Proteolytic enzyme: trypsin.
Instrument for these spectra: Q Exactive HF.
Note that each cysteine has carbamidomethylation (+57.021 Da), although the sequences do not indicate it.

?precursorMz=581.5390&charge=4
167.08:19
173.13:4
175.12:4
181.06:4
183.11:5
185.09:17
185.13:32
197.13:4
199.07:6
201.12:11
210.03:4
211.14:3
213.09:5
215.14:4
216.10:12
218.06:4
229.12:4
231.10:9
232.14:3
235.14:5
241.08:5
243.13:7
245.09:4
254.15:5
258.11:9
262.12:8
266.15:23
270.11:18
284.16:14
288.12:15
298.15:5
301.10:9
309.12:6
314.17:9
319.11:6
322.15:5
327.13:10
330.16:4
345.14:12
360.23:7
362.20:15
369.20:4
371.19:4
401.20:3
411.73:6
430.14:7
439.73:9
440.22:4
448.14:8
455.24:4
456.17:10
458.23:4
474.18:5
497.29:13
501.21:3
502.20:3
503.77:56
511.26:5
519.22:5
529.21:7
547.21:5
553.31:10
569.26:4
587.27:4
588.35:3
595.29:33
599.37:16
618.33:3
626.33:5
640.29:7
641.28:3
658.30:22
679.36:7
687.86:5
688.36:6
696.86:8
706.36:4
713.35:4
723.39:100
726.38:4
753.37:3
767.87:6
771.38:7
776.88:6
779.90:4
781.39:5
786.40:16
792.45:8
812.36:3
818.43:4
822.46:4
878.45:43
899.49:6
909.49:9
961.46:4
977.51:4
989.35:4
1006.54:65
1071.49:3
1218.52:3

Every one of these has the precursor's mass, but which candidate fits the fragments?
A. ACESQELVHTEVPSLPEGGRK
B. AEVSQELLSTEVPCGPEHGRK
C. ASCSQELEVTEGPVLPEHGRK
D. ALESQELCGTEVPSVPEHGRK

Chosen: D (ALESQELCGTEVPSVPEHGRK). b and y ions with a match: 2 for A, 5 for B, 6 for C and 20 for D.

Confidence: 99%
Peak annotations:
723.39	y6
1006.54	y9
503.77	y9²⁺
185.13	b2
266.15	internal-VPS-H2O
658.30	b6
167.08	internal-PS-H2O
270.11	internal-GTE-H2O
185.09	internal-PS
288.12	internal-GTE
362.20	y6²⁺
284.16	internal-VPS
497.29	y4
216.10	internal-SQ
345.14	internal-ESQ
201.12	internal-EV-CO
327.13	internal-ESQ-H2O
553.31	y10²⁺
231.10	internal-TE
301.10	internal-CGT-H2O
909.49	y8
258.11	internal-QE
314.17	b3
696.86	y13²⁺
771.38	b7
640.29	b6-H2O
243.13	internal-LE
360.23	y3
411.73	y7²⁺
776.88	y14²⁺
688.36	y13-NH3²⁺
767.87	y14-H2O²⁺
319.11	internal-CGT
511.26	b5-H2O
213.09	internal-TE-H2O
687.86	y13-H2O²⁺
626.33	y5
474.18	internal-ESQE
822.46	y7
218.06	internal-CG
215.14	internal-LE-CO
371.19	internal-QEL
458.23	internal-LESQ
706.36	y6-NH3
455.24	y8²⁺
229.12	internal-EV
330.16	internal-LES
197.13	internal-VP
401.20	b4
1218.52	b11
1071.49	b10-H2O
753.37	b7-H2O
641.28	b6-NH3